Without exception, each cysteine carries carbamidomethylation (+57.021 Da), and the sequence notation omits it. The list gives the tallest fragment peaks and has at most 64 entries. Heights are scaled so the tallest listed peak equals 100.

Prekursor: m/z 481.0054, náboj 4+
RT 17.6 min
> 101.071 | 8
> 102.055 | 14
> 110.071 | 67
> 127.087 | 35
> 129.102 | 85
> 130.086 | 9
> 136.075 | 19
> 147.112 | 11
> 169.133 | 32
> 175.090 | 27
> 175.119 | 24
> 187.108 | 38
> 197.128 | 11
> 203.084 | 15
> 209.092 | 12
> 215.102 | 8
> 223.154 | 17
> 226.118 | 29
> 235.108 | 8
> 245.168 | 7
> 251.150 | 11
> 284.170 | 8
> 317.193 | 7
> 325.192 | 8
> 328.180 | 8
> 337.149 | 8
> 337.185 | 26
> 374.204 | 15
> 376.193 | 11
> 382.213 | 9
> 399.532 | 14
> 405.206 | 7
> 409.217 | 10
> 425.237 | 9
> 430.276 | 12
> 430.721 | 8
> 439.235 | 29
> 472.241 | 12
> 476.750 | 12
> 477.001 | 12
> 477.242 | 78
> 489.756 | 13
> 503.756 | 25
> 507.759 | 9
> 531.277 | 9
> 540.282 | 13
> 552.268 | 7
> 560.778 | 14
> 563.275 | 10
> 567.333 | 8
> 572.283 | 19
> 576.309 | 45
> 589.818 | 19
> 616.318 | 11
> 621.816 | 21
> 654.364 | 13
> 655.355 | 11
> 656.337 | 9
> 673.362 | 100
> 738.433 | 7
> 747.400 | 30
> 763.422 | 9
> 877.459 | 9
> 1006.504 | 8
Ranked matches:
* HIRLENNENKPVTNSR - 0.99
Formula: C79H133N29O27
Theoretical neutral mass: 1919.9926 Da
Error: -0.0 ppm
Matched intensity: 51%
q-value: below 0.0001
Source protein: YTH domain-containing family protein 2 (YTHDF2, Q9Y5A9)
Residues: 512-527
Residues the ladder does not order: H1-I2, R3-E5, N14-S15
Ion assignments:
| m/z | ion |
|---|---|
| 102.055 | immonium E |
| 110.071 | immonium H |
| 169.133 | internal PV-CO |
| 175.119 | y(1) |
| 197.128 | internal PV |
| 223.154 | a(2) |
| 251.150 | b(2) |
| 325.192 | b(5) 2+ |
| 328.180 | y(6)-H2O 2+ |
| 337.185 | y(6) 2+ |
| 376.193 | y(3) |
| 382.213 | b(6) 2+ |
| 430.721 | b(7)-NH3 2+ |
| 439.235 | b(7) 2+ |
| 476.750 | precursor-NH3 4+ |
| 477.001 | precursor-NH3 4+ isotope |
| 477.242 | y(4) |
| 503.756 | b(8) 2+ |
| 552.268 | b(9)-NH3 2+ |
| 560.778 | b(9) 2+ |
| 576.309 | y(5) |
| 655.355 | y(6)-H2O |
| 656.337 | y(6)-NH3 |
| 673.362 | y(6) |
| 763.422 | b(6) |
| 877.459 | b(7) |
| 1006.504 | b(8) |

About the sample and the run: The specimen is from Homo sapiens. Protein cleavage by trypsin. The fragmentation method was HCD, and the measurements were made on Orbitrap Exploris 240.